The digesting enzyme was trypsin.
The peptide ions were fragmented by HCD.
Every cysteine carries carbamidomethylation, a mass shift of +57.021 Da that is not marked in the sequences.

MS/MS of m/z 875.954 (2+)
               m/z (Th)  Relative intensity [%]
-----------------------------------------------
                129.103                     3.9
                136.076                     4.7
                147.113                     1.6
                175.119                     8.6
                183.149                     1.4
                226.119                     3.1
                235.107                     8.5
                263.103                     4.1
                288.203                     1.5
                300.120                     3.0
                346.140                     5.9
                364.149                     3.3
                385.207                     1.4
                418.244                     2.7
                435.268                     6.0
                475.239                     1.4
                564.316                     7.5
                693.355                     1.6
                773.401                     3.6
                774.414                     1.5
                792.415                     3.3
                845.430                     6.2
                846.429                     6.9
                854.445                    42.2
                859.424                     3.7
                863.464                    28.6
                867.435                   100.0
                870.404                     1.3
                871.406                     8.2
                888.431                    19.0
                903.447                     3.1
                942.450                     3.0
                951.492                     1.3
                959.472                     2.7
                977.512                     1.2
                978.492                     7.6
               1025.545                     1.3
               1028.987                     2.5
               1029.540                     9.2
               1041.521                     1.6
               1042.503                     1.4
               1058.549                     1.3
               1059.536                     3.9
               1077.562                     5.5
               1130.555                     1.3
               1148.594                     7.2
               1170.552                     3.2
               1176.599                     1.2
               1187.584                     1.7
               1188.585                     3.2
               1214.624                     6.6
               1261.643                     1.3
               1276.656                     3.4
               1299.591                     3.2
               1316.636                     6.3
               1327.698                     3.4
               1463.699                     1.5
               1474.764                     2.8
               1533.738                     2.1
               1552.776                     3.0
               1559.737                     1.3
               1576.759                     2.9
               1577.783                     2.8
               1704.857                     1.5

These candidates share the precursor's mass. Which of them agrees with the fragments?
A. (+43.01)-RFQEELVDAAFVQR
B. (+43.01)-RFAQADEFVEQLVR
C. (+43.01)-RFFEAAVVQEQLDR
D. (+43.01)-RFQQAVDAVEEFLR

Answer: D, (+43.01)-RFQQAVDAVEEFLR.

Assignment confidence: 90%
Fragment assignments:
175.119 → y(1)
288.203 → y(2)
385.207 → internal-VDAV
418.244 → y(3)-NH3
435.268 → y(3)
475.239 → b(3)
564.316 → y(4)
693.355 → y(5)
773.401 → b(6)
774.414 → y(6)-H2O
792.415 → y(6)
846.429 → y(7)-NH3
863.464 → y(7)
867.435 → parent-NH3²⁺
871.406 → b(7)-NH3
888.431 → b(7)
942.450 → b(8)-NH3
959.472 → b(8)
978.492 → y(8)
1041.521 → b(9)-NH3
1058.549 → b(9)
1059.536 → y(9)-H2O
1077.562 → y(9)
1148.594 → y(10)
1170.552 → b(10)-NH3
1187.584 → b(10)
1276.656 → y(11)
1299.591 → b(11)-NH3
1316.636 → b(11)
1463.699 → b(12)
1559.737 → b(13)-NH3
1576.759 → b(13)